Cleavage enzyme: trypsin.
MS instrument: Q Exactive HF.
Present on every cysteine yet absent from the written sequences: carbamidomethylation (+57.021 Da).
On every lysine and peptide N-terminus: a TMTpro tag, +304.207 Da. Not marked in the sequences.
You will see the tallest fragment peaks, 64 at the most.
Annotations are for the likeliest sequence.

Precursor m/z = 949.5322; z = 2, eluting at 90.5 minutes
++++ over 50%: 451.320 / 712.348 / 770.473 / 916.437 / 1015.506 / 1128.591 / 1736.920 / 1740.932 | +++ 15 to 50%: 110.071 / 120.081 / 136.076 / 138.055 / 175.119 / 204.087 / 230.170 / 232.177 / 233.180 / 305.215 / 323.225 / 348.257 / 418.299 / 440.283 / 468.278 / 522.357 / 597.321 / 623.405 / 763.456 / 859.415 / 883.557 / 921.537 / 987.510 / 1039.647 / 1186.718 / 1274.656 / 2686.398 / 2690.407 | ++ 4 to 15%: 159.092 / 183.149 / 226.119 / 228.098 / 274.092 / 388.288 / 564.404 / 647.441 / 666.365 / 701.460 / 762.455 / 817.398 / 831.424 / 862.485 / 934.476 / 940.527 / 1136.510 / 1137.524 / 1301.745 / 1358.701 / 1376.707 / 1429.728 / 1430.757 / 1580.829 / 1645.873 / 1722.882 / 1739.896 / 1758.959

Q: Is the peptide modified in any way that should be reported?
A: Negative.

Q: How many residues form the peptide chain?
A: Residues: 11.

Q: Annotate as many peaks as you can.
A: 451.320 y1+ +K | 522.357 y2+ +A | 623.405 y3+ +T | 770.473 y4+ +F | 883.557 y5+ +L | 1039.647 y7+ +GV | 1186.718 y8+ +F | 1301.745 y9+ +D | 468.278 b1+ +Y | 597.321 b2+ +E | 712.348 b3+ +D | 859.415 b4+ +F | 916.437 b5+ +G | 1015.506 b6+ +V | 1128.591 b7+ +L | 1376.707 b9+ +FT | 1358.701 b9-H2O+ | 1429.728 b10-H2O+ | 440.283 a1+ | 831.424 a4+ | 987.510 a6+ | 940.527 parent-H2O++ | 120.081 immonium F | 136.076 immonium Y | 305.215 tag ion

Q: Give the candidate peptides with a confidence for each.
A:
- YEDFGVLFTAK (confident, 99%)

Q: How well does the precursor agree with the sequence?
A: The calculated m/z equals 949.5314; accordingly, the error equals +0.8 ppm.